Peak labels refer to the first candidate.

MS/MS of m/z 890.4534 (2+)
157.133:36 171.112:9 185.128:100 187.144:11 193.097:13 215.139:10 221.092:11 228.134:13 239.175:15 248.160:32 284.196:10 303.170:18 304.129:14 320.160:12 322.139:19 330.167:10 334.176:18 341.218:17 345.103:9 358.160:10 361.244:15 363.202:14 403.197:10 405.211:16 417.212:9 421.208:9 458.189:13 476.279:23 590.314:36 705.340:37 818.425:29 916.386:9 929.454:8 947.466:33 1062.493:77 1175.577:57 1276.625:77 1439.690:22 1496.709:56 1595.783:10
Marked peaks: 248.16 is y2 | 361.24 is y3 | 590.31 is y5 | 705.34 is y6 | 818.43 is y7 | 947.47 is y8 | 1062.49 is y9 | 1175.58 is y10 | 1276.63 is y11 | 1439.69 is y12 | 1496.71 is y13 | 1595.78 is y14 | 185.13 is b2 | 284.20 is b3 | 341.22 is b4 | 929.45 is y8-H2O | 157.13 is a2 | 171.11 is AV internal | 187.14 is TL-CO internal | 193.10 is GY-CO internal | 215.14 is TL internal | 221.09 is GY internal | 228.13 is AVG internal | 304.13 is GYT-H2O internal | 320.16 is VGY internal | 322.14 is GYT internal | 330.17 is TLD internal | 345.10 is DND internal | 358.16 is LDE internal | 421.21 is VGYT internal | 458.19 is LDND internal
Rank 1: LAVGYTLDELDNDITK (99%)
Elemental formula: C78H126N18O29
Mass error: -0.9 ppm
Explained intensity: 86%
Bond coverage: 12 of 15
Source protein: Carbamoyl phosphate synthase large chain (carB, Q5LUX9)
Organism: Ruegeria pomeroyi
Measured neutral mass: 1778.892 Da

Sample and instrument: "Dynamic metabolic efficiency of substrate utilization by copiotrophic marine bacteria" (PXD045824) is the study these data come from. Species in the dataset: Alteromonas macleodii and Ruegeria pomeroyi DSS-3. Conditions of this sample: strain: DSS-3; material: cells; medium: acetate. The enzyme used for digestion was trypsin. Source instrument: Orbitrap Fusion.